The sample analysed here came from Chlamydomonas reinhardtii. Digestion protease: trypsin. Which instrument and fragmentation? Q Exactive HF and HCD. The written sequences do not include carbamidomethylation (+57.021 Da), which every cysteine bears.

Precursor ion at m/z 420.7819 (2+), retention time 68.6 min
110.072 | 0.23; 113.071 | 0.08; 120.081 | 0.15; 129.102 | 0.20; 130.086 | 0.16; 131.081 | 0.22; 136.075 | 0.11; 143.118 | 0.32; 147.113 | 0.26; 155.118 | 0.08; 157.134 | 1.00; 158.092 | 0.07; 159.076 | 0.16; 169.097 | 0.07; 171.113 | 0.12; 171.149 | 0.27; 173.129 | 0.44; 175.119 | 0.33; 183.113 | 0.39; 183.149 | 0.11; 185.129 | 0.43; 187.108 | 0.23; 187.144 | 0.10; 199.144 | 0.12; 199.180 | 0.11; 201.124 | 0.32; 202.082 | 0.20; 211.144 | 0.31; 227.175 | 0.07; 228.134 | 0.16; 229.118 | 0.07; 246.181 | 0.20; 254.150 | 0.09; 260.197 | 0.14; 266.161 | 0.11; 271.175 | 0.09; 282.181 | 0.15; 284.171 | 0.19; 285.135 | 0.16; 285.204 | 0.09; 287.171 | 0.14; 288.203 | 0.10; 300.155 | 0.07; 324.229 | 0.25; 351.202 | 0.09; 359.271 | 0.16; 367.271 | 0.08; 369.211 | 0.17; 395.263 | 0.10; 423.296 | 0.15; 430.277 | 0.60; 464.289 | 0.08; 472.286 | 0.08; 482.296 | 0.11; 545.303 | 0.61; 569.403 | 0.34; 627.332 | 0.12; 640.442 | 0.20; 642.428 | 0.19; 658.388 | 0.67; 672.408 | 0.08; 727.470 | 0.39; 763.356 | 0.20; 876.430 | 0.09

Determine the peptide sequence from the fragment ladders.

A precursor at m/z 420.7819 with charge 2+ means a neutral mass of 839.549 Da.

y series from the C-terminal end, starting value H2O + H+ (19.018):
y1 147.113: +128.095 = K
y2 246.181: +99.068 = V
y(n) 569.403: +323.222 = an unassigned stretch
y(n) 640.442: +71.039 = A
y(n) 727.470: +87.028 = S
MH+ exceeds the last y ion by 113.09, corresponding to L/I

b ladder (N-terminus first), start = proton (1.007):
b2 201.124: +200.117 = perhaps L/I + S, or T + V (order unknown)
b4 369.211: +168.087 = perhaps A + P (order unknown)
b5 482.296: +113.085 = L/I
The whole peptide (MH+ - H2O) lies 340.25 above the last b ion, matching an unassigned stretch

Between the cleavages of b 369.211 and y 569.403, by the precursor mass: 97.05 = P
Between the cleavages of b 482.296 and y 246.181, by the precursor mass: 113.09 = L/I

matched_peptide = LSAPLIVK; calculated_mass = 839.548 Da. Note that the steps do not separate L from I.

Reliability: 99%
Identified fragments: 173.129 = a2, 183.113 = b2-H2O, 727.470 = y7, 569.403 = y5, 201.124 = b2, 147.113 = y1, 324.229 = internal PLI, 129.102 = y1-H2O, 640.442 = y6, 246.181 = y2, 369.211 = b4, 130.086 = y1-NH3, 423.296 = internal PLIV, 282.181 = internal APL, 482.296 = b5, 395.263 = internal APLI, 351.202 = b4-H2O, 285.204 = y5++, 254.150 = b3-H2O, 464.289 = b5-H2O